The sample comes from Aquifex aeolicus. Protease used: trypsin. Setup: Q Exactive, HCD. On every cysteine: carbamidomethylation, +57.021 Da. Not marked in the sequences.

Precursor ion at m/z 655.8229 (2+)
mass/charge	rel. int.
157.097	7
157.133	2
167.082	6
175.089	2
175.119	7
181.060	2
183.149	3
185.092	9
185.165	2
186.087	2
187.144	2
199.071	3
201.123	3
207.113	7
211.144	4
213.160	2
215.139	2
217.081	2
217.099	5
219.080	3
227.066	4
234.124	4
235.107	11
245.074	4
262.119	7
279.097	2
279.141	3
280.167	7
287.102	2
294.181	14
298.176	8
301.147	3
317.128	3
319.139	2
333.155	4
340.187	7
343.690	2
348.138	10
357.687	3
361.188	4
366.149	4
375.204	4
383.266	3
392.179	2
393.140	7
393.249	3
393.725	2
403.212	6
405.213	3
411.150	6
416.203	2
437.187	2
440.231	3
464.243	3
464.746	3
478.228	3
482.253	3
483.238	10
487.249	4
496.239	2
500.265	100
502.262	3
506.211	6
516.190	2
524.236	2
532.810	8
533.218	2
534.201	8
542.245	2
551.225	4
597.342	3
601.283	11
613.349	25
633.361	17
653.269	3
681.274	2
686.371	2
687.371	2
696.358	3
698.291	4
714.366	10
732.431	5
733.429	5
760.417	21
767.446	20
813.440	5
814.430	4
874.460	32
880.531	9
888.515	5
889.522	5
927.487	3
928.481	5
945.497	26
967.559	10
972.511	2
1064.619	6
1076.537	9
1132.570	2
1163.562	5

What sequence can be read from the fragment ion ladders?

Precursor (2+) at m/z 655.8229: neutral mass 1309.631 Da.

The y series is read from the C-terminus and starts from water plus a proton (19.018):
y1 175.119: +156.101 = R
y3 403.212: +228.093 = a gap, perhaps D + L/I, or E + V, or M + P, or N + N
y4 500.265: +97.053 = P
y5 613.349: +113.084 = L/I
y6 760.417: +147.068 = F
y7 874.460: +114.043 = N
y8 945.497: +71.037 = A
y9 1076.537: +131.040 = M
y10 1163.562: +87.025 = S
From the last y ion up to MH+: 147.08 = F

Here is the b series, read from the N-terminus and starting from a proton (1.007):
b2 235.107: +234.100 = a gap, perhaps A + Y, or F + S, or H + P
b3 366.149: +131.042 = M
b4 437.187: +71.038 = A
b5 551.225: +114.038 = N
b6 698.291: +147.066 = F

Partial sequence: FSMANFLP{228.093}R. Any L could be I.

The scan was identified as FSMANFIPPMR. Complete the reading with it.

PM weighs 228.093, for the gap of 228.093.
The peptide's calculated mass is 1309.631 Da.

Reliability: secure
Assignments: y(1) 175.119, int(IP-CO) 183.149, int(AN) 186.087, a(2) 207.113, int(IP) 211.144, b(2)-H2O 217.099, int(SM) 219.080, int(NF-CO) 234.124, b(2) 235.107, int(NF) 262.119, int(MAN) 317.128, int(ANF) 333.155, b(3)-H2O 348.138, b(3) 366.149, int(NFI) 375.204, y(3) 403.212, b(4) 437.187, y(4)-H2O 482.253, y(4)-NH3 483.238, y(4) 500.265, b(5)-H2O 533.218, b(5)-NH3 534.201, b(5) 551.225, y(5) 613.349, b(6)-NH3 681.274, b(6) 698.291, y(6) 760.417, y(7) 874.460, y(8) 945.497, y(9) 1076.537, y(10) 1163.562
Probable second peptide in the scan: EDPSLIGGFVFK, charge 2, m/z 654.85; its peaks: b(2) 245.074, y(2) 294.181, y(3) 393.249, b(5) 542.245, y(5) 597.342, y(7) 767.446, y(8) 880.531, y(9) 967.559, y(10) 1064.619